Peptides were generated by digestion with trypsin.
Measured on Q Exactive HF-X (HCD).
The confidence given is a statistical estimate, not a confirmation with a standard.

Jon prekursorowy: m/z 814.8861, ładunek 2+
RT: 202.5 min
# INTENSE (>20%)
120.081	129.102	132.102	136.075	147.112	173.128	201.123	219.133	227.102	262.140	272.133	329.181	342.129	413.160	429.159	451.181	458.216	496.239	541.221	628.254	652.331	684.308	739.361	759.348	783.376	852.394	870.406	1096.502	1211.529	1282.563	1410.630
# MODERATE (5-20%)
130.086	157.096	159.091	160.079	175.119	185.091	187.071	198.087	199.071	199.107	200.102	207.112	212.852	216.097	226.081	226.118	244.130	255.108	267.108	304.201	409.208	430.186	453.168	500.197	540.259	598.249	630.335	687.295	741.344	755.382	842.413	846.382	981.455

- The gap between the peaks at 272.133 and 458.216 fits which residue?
  The gap amounts to 186.083; the matching residue is tryptophan (W) at residue mass 186.079.

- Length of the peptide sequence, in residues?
  Residues: 14.

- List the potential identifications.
  DRWPEVSPEDAQSL
Match probability: 99%
Next best: none

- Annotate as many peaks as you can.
  y1 (132.102), SP-CO internal (157.096), imm(W) (159.091), SP internal (185.091), DA internal (187.071), QS-H2O internal (198.087), PE-CO internal (199.107), AQ internal (200.102), y2-H2O (201.123), QS internal (216.097), y2 (219.133), PE internal (227.102), b2-NH3 (255.108), b2 (272.133), y3-H2O (329.181), PED internal (342.129), SPED internal (429.159), b3 (458.216), PEDAQ internal (541.221), PEDAQS internal (628.254), b5 (684.308), y7-H2O (741.344), a6 (755.382), y7 (759.348), b6 (783.376), a7 (842.413), y8 (846.382), b7-H2O (852.394), b7 (870.406), b9 (1096.502), b10 (1211.529), b11 (1282.563), b12 (1410.630)